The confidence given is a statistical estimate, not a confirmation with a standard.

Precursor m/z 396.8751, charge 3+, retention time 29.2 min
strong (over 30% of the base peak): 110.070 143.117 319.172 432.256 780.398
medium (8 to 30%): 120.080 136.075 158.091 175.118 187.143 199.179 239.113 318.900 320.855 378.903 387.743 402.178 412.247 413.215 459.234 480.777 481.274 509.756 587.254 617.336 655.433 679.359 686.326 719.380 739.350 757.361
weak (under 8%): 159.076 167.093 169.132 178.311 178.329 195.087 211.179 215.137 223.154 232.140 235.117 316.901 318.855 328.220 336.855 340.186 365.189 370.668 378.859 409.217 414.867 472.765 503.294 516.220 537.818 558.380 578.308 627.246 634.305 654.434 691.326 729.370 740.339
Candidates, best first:
1. GLTHYNALSGR: very high
Calculated monoisotopic mass: 1187.6047 Da; Matched intensity: 56%; Bonds covered: 9 of 10; Observed mass: 1187.603 Da
Ion assignments: 319.172 -> y3, 110.070 -> imm. H, 143.117 -> a2, 432.256 -> y4, 780.398 -> y7, 757.361 -> b7, 239.113 -> internal-TH, 175.118 -> y1, 136.075 -> imm. Y, 509.756 -> y9²⁺, 617.336 -> y6, 686.326 -> b6, 187.143 -> internal-LT-CO, 158.091 -> y1-NH3, 402.178 -> internal-THY, 459.234 -> y8²⁺, 739.350 -> b7-H2O, 503.294 -> y5, 232.140 -> y2, 740.339 -> b7-NH3, 516.220 -> internal-THYN, 729.370 -> a7, 215.137 -> internal-LT, 409.217 -> b4, 370.668 -> b7-NH3²⁺

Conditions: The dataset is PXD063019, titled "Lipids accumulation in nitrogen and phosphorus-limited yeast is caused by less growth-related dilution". Organisms in this study: Yarrowia lipolytica and Rhodotorula toruloides. Sample details: strain: IFO0880; material: cells; method: label-free data-dependent acquisition, Orbitrap Fusion Lumos. The sample was digested using trypsin. Fragmentation was carried out by HCD.